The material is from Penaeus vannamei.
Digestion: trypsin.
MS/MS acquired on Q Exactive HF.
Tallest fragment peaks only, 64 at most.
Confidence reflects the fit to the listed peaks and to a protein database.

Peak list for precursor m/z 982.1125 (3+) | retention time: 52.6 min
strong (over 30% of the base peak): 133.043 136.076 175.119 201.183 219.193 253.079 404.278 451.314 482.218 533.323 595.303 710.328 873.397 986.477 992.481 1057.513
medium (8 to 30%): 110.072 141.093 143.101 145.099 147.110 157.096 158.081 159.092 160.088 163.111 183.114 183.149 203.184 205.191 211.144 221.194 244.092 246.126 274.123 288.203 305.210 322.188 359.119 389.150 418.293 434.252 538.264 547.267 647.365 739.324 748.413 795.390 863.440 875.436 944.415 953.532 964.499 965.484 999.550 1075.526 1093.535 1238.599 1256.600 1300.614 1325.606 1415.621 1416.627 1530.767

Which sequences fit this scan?
(itraq8)-VENTDETYC(cam)IDNEALYDIC(cam)FR [0.99]

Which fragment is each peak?
175.119 (y1), 322.188 (y2), 482.218 (y3), 595.303 (y4), 710.328 (y5), 873.397 (y6), 986.477 (y7), 1057.513 (y8), 1415.621 (y11), 404.278 (b1), 533.323 (b2), 647.365 (b3), 748.413 (b4), 863.440 (b5), 992.481 (b6), 1093.535 (b7), 1256.600 (b8), 1416.627 (b9), 1075.526 (b7-H2O), 244.092 (EN internal), 246.126 (C(cam)I-CO internal), 274.123 (C(cam)I internal), 359.119 (DNE internal), 389.150 (C(cam)ID internal), 133.043 (Imm-C(cam)), 136.076 (Imm-Y), 305.210 (cleaved tag)

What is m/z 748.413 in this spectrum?
The m/z 748.413 peak is b4, meaning the first 4 residues (VENT), charge 1+.

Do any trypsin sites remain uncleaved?
It has none.